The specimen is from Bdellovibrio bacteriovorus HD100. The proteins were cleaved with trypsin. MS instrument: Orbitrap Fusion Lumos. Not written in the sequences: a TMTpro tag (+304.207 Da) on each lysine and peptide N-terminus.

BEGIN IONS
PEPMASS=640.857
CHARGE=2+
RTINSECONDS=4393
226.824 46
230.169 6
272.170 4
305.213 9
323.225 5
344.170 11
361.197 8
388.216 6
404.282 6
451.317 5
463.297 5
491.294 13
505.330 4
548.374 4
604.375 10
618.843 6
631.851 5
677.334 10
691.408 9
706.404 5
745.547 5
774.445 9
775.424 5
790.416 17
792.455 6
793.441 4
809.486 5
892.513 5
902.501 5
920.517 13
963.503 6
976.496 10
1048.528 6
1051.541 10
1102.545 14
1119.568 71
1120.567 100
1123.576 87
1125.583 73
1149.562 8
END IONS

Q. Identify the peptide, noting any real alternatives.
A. {"WLSTQWR": 0.99}

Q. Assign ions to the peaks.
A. y2 = 361.197 | y5 = 677.334 | y6 = 790.416 | b1 = 491.294 | b2 = 604.375 | b3 = 691.408 | b4 = 792.455 | b5 = 920.517 | y2-NH3 = 344.170 | b4-H2O = 774.445 | b5-H2O = 902.501 | a1 = 463.297 | a5 = 892.513 | precursor-H2O++ = 631.851 | intact tag = 305.213

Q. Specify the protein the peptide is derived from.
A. Probable Enterochelin esterase (Bd1622, Q6MMK6), residues 333 to 339.